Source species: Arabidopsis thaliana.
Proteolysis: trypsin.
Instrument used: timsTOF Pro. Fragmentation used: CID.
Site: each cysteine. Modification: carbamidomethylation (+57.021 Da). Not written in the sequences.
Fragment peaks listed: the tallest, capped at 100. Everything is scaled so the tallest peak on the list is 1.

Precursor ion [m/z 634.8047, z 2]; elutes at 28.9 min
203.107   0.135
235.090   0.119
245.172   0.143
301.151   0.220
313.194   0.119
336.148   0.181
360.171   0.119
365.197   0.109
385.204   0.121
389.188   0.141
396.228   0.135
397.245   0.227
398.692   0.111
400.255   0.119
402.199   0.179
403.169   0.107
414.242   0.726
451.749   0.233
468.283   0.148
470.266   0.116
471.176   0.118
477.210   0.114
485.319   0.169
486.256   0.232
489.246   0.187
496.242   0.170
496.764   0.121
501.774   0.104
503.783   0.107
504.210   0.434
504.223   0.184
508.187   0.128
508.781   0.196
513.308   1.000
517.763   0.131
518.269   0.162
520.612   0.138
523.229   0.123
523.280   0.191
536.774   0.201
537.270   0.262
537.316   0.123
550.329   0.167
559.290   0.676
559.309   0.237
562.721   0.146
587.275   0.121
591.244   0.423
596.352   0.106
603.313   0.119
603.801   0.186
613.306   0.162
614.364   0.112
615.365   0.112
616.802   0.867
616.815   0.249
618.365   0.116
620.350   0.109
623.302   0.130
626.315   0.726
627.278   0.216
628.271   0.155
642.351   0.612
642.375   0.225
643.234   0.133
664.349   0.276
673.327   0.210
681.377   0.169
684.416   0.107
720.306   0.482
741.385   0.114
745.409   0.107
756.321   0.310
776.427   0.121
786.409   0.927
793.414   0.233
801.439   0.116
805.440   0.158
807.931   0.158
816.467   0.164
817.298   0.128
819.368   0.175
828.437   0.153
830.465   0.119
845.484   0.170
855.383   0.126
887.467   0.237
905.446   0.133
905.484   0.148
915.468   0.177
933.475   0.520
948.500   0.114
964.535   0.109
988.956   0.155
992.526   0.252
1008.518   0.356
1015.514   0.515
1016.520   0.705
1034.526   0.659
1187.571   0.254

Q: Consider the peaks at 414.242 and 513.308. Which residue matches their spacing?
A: The gap is 99.066, which matches valine (V), residue mass 99.068.

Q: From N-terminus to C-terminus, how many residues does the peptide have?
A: Its length is 12 residues.

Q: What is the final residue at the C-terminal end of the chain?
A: Aspartate (D).

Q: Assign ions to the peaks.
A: y2 235.090, y3 336.148, y6 627.278, y7 756.321, y8 855.383, b3 301.151, b4 414.242, b5 513.308, b6 642.351, b7^2 365.197, b8 786.409, b9 933.475, b10 1034.526, b10^2 517.763, b4-H2O 396.228, b9-H2O 915.468, b10-H2O 1016.520, b11-H2O^2 559.290, a9 905.484, b10^2 13C 518.269

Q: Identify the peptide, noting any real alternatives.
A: DGKLVESGFTTD
Est. probability: 99%

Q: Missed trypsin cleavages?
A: 1; cleavage was missed after K3.

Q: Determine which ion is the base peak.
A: Ion b5 is the peak at m/z 513.308: the first 5 residues (DGKLV), charge 1+.

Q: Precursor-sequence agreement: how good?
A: That is an error of +1.3 ppm, since the calculated m/z is 634.8039.